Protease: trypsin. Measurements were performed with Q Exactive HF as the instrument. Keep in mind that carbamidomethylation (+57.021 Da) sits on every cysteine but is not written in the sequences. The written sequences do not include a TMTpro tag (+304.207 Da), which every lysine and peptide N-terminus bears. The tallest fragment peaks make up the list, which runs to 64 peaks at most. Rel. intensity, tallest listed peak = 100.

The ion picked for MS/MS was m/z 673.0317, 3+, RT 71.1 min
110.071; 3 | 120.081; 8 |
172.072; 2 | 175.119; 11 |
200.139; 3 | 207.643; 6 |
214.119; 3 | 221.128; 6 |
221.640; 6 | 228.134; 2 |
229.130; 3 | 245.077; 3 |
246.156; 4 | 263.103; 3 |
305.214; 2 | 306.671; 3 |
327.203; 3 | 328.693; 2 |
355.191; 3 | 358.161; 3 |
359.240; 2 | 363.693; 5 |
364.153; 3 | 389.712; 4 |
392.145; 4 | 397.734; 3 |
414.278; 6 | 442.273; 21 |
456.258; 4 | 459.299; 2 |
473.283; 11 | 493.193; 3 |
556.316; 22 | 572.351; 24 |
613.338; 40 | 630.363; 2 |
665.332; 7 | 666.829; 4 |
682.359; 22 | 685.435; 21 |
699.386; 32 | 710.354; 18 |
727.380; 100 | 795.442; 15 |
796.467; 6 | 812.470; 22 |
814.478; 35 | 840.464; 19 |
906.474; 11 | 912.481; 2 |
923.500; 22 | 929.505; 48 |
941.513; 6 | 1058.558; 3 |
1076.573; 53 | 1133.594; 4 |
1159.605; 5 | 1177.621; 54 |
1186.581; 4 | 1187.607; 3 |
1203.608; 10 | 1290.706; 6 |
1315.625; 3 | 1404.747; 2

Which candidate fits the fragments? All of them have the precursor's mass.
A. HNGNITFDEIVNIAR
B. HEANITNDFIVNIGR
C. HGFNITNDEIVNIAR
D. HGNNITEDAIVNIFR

A - HNGNITFDEIVNIAR. The number of matched b and y ions is 21 for A, 3 for B, 12 for C and 11 for D.

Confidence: 0.99
Annotation: 110.071 [imm H] | 120.081 [imm F] | 172.072 [internal-NG] | 175.119 [y1] | 200.139 [internal-NI-CO] | 214.119 [internal-VN] | 221.640 [b1^2] | 228.134 [internal-NI] | 229.130 [y2-NH3] | 245.077 [internal-DE] | 246.156 [y2] | 263.103 [internal-FD] | 305.214 [whole tag] | 327.203 [internal-IVN] | 355.191 [b4-H2O^2] | 358.161 [internal-DEI] | 359.240 [y3] | 364.153 [internal-TFD] | 392.145 [internal-FDE] | 414.278 [a1] | 442.273 [b1] | 456.258 [y4-NH3] | 473.283 [y4] | 493.193 [internal-TFDE] | 556.316 [b2] | 572.351 [y5] | 613.338 [b3] | 666.829 [b9^2] | 685.435 [y6] | 699.386 [a4] | 710.354 [b4-NH3] | 727.380 [b4] | 796.467 [y7-H2O] | 812.470 [a5] | 814.478 [y7] | 840.464 [b5] | 912.481 [y8-NH3] | 923.500 [b6-H2O] | 929.505 [y8] | 941.513 [b6] | 1058.558 [y9-H2O] | 1076.573 [y9] | 1159.605 [y10-H2O] | 1177.621 [y10] | 1186.581 [b8-NH3] | 1203.608 [b8] | 1290.706 [y11] | 1315.625 [b9-NH3] | 1404.747 [y12]